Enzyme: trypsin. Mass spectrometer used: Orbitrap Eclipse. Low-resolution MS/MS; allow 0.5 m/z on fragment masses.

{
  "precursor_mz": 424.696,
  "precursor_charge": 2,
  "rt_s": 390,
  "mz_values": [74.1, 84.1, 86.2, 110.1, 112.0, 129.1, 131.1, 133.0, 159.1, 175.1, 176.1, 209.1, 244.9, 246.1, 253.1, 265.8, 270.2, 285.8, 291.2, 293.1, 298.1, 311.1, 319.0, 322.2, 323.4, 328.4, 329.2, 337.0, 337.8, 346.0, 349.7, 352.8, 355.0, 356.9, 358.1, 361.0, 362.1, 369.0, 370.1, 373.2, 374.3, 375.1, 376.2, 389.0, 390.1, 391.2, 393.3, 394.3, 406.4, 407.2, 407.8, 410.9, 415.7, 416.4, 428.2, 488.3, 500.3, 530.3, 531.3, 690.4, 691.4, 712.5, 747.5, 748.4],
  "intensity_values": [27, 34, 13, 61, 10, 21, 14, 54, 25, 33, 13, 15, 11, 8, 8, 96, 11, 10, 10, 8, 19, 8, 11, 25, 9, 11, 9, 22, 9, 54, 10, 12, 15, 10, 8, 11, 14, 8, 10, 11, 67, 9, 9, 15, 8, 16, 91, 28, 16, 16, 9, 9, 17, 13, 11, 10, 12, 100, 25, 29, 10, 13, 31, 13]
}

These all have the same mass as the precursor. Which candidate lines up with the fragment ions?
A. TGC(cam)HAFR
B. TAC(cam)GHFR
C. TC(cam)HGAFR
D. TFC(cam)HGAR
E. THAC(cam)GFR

Option A, TGC(cam)HAFR. Matched b and y ions stand at 12 for A, 6 for B, 6 for C, 5 for D and 6 for E.

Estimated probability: 99%
Ion assignments: 530.3 (y4), 265.8 (y4²⁺), 393.3 (y3), 374.3 (y6²⁺), 110.1 (H immonium), 346.0 (y5²⁺), 175.1 (y1), 747.5 (y6), 690.4 (y5), 394.3 (y3 13C), 74.1 (a1), 531.3 (y4 13C), 322.2 (y2), 159.1 (b2), 415.7 (precursor-H2O²⁺), 131.1 (a2), 748.4 (y6 13C), 319.0 (b3), 691.4 (y5 13C), 291.2 (a3)